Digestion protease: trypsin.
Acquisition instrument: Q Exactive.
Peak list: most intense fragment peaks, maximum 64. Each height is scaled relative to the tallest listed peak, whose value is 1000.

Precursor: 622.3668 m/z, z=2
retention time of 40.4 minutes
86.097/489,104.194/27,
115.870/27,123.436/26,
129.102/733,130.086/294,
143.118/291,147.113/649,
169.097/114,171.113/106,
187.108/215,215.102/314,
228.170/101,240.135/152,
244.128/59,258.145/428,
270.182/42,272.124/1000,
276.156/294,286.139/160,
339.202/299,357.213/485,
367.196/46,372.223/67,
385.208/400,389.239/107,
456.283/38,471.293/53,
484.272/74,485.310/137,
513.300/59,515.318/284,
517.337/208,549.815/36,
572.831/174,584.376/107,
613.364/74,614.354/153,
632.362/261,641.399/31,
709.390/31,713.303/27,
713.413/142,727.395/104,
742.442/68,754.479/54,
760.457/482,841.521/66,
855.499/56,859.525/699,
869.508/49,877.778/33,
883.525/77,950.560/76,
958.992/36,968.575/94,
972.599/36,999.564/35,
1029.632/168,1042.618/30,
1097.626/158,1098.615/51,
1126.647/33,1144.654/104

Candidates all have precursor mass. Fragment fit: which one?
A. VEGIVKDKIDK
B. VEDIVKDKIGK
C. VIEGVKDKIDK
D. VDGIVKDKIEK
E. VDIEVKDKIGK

VDGIVKDKIEK, choice D.

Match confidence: 99%
Matched peaks:
* 272.124 = b3
* 129.102 = y1-H2O
* 859.525 = y7
* 147.113 = y1
* 86.097 = immonium L/I
* 357.213 = a4
* 760.457 = y6
* 258.145 = y2-H2O
* 385.208 = b4
* 215.102 = b2
* 276.156 = y2
* 130.086 = y1-NH3
* 143.118 = internal GI-CO
* 515.318 = y9++
* 632.362 = y5
* 187.108 = a2
* 517.337 = y4
* 572.831 = y10++
* 1029.632 = y9
* 286.139 = internal DGI
* 1097.626 = b10
* 614.354 = y5-H2O
* 485.310 = internal KDKI
* 389.239 = y3
* 171.113 = internal GI
* 727.395 = b7
* 1144.654 = y10
* 228.170 = internal VK
* 968.575 = b9
* 950.560 = b9-H2O
* 484.272 = b5
* 613.364 = parent-H2O++
* 742.442 = y6-H2O
* 372.223 = y6-NH3++
* 841.521 = y7-H2O
* 244.128 = a3
* 855.499 = b8
* 471.293 = internal VKDK
* 367.196 = b4-H2O
* 270.182 = internal GIV
* 456.283 = a5
* 972.599 = y8
* 1126.647 = y10-H2O
* 709.390 = b7-H2O